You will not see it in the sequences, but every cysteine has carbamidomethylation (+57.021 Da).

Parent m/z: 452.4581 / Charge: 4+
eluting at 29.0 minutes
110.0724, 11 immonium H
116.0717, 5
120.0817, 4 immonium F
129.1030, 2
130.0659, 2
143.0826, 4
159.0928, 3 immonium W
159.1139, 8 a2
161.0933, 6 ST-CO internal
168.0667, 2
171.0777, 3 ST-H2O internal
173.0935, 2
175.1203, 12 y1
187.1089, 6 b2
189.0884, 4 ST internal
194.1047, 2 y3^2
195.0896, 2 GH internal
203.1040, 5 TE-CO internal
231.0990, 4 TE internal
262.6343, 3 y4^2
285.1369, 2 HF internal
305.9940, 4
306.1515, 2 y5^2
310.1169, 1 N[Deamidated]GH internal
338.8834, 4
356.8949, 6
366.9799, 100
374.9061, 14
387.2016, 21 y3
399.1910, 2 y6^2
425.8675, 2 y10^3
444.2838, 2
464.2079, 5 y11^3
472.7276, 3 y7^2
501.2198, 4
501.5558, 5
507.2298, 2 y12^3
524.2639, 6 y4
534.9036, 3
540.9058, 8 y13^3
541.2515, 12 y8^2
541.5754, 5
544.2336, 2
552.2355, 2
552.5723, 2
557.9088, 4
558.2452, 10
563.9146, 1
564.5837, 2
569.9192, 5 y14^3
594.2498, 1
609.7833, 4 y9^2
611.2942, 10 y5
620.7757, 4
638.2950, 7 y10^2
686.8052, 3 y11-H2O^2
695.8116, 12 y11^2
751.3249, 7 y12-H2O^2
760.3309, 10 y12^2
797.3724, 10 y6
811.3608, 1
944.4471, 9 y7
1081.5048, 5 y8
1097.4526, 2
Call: VSTEN[Deamidated]GHHFWSHPDR
Reliability: high, 99%
Mods: deamidation on N5
Chemical formula: C79H107N25O25
Calculated monoisotopic mass: 1805.7870 Da
Intensity explained: 53%
Cleavages seen: 13 of 14
Organism: Homo sapiens
Measured neutral mass: 1805.803 Da
Order not shown by the fragments: P13-D14

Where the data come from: Organism(s): Homo sapiens. Peptides were fragmented with HCD.